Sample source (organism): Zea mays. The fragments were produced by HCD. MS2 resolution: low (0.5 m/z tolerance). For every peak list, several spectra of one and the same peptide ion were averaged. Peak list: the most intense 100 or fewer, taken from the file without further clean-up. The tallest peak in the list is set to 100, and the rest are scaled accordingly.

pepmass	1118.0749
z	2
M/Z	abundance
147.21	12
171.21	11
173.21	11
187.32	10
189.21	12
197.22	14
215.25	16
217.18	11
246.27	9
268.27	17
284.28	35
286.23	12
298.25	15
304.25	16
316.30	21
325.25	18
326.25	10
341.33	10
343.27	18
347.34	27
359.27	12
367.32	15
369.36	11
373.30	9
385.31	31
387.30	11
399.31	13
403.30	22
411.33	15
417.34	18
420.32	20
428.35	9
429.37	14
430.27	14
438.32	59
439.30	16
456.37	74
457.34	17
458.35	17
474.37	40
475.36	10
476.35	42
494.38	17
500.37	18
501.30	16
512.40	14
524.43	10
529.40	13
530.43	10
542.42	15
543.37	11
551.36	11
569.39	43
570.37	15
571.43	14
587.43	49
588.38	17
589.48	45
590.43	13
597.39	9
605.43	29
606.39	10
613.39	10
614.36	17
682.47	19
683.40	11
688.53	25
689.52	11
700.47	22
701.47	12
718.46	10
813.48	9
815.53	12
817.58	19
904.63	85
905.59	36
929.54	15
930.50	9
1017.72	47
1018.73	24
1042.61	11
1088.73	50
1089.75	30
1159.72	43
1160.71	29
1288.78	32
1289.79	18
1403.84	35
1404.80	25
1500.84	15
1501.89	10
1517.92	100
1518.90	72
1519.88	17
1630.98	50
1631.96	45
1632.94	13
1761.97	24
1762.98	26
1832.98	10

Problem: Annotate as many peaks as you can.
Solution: y1 (147.21), y2 (246.27), y3 (347.34), y4 (476.35), y5 (589.48), y6 (688.53), y7 (817.58), y8 (904.63), y9 (1017.72), y10 (1088.73), y11 (1159.72), y12 (1288.78), y13 (1403.84), y14 (1517.92), y15 (1630.98), y16 (1761.97), y17 (1832.98), b2 (189.21), b4 (403.30), b5 (474.37), b6 (605.43), b7 (718.46), y4-H2O (458.35), y14-NH3 (1500.84), b2-H2O (171.21), b3-H2O (284.28), b4-H2O (385.31), b5-H2O (456.37), b6-H2O (587.43), b7-H2O (700.47), b8-NH3 (815.53), b9-H2O (929.54), b5-H2O M+1 (457.34), b5 M+1 (475.36), b6-H2O M+1 (588.38), y5 M+1 (590.43), b6 M+1 (606.39), y6 M+1 (689.52), b7-H2O M+1 (701.47), y8 M+1 (905.59), y9 M+1 (1018.73), y10 M+1 (1089.75), y11 M+1 (1160.71), y12 M+1 (1289.79), y13 M+1 (1404.80), y14-NH3 M+1 (1501.89), y14 M+1 (1518.90), y15 M+1 (1631.96), y16 M+1 (1762.98)

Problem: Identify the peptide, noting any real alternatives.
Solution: STLTAMINDEAAISEVIETVK
Assignment confidence: high

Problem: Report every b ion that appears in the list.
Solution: b2, b4, b5, b6 and b7.

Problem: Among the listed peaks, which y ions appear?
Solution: y1, y2, y3, y4, y5, y6, y7, y8, y9, y10, y11, y12, y13, y14, y15, y16 and y17.

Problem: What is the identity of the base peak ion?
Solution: Ion y14 is the peak at m/z 1517.92: the last 14 residues (NDEAAISEVIETVK), charge 1+.